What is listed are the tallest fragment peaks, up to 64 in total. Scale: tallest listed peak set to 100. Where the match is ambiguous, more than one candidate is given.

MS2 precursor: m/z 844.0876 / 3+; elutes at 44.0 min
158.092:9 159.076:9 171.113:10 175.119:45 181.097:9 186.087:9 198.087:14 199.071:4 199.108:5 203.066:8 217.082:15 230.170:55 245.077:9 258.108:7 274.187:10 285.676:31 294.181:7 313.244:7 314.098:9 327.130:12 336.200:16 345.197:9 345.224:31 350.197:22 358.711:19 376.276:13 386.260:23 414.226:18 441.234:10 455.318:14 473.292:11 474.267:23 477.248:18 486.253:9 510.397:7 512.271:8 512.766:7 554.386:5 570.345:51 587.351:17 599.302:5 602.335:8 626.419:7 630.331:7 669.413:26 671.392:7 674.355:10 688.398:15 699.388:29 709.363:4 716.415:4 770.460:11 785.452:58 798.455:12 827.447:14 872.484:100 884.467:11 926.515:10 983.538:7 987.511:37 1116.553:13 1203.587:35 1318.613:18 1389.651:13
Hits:
1. VPK[TMT6plex]DEQGSAADSEDSPTIEAVR, almost certain
Modified residues: a TMT 6/10/11-plex tag on K3; Elemental formula: C102[13C]4H173N28[15N]O42; Mass error: +0.5 ppm; Intensity explained: 74%; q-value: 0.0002; Protein match: Delta-aminolevulinic acid dehydratase (Alad, P10518); Order taken from the database: V1-K3, S8-A9
Annotated peaks: {"y1 +R": 175.119, "y2 +V": 274.187, "y3 +A": 345.224, "y4 +E": 474.267, "y5 +I": 587.351, "y5^2+": 294.181, "y6 +T": 688.398, "y7 +P": 785.452, "y8 +S": 872.484, "y9 +D": 987.511, "y10 +E": 1116.553, "y11 +S": 1203.587, "y12 +D": 1318.613, "y13 +A": 1389.651, "b3 +VPK[TMT6plex]": 554.386, "b4 +D": 669.413, "b5 +E": 798.455, "b6 +Q": 926.515, "b7 +G": 983.538, "y1-17": 158.092, "a5": 770.460, "int(SA)": 159.076, "int(AV)": 171.113, "int(PT-18)": 181.097, "int(QG)": 186.087, "int(SE-18)": 199.071, "int(PT)": 199.108, "int(DS)": 203.066, "int(SE)": 217.082, "int(DE)": 245.077, "int(EQ)": 258.108, "int(PTIE)": 441.234, "int(PK[TMT6plex])": 455.318, "int(K[TMT6plex]D)": 473.292, "int(PTIEA)": 512.271, "int(PK[TMT6plex]D)": 570.345, "int(K[TMT6plex]DE)": 602.335, "int(PK[TMT6plex]DE)": 699.388, "int(PK[TMT6plex]DEQ)": 827.447, "int(PK[TMT6plex]DEQG)": 884.467, "whole tag": 230.170}

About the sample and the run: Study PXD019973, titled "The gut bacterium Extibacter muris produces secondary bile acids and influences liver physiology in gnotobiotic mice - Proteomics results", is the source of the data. The sample was taken from Mus musculus. The sample: material: liver. The proteins were cleaved with trypsin. Which instrument? Q Exactive HF.